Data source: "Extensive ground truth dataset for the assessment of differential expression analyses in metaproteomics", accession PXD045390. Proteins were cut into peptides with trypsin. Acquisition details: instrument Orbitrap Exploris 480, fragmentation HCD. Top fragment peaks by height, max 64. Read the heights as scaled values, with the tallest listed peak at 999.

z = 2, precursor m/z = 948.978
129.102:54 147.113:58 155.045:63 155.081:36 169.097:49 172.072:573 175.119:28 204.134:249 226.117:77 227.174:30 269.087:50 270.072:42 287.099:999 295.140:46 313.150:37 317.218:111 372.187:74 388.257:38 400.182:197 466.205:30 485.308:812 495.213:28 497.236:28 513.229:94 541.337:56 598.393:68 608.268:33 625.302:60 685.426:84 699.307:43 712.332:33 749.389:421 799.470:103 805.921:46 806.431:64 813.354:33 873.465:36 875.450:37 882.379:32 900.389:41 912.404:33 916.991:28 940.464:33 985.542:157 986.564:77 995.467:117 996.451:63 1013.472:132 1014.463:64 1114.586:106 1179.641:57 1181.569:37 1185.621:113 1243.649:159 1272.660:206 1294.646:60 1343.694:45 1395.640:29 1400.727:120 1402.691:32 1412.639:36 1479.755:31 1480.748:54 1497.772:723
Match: NGDLPGASAEWNSLPALGK
Conf.: 0.80
Runners-up: NGDLPGASAEWNSLPAIGK, probability 0.20
These differ only by I and L, which have the same mass.
Observed mass: 1895.941 Da
Fragment matches (first sequence):
b3: 287.10
y5: 485.31
y15: 1497.77
b2: 172.07
y15^2+: 749.39
y2: 204.13
y12: 1272.66
b4: 400.18
y9: 985.54
y14: 1400.73
y11: 1185.62
y3: 317.22
y10: 1114.59
y8: 799.47
int(PGASAE): 513.23
y7: 685.43
int(PGA): 226.12
a4: 372.19
y6: 598.39
b2-NH3: 155.05
b7: 625.30
y1: 147.11
y1-H2O: 129.10
y15-NH3: 1480.75
b3-H2O: 269.09
int(PA): 169.10
y16^2+: 805.92
y13: 1343.69
b3-NH3: 270.07
y4: 388.26
int(PGAS): 313.15
int(PG): 155.08
b14: 1412.64
parent-NH3^2+: 940.46
b7-NH3: 608.27
b10: 912.40
b8: 712.33
y15-H2O: 1479.76
b5: 497.24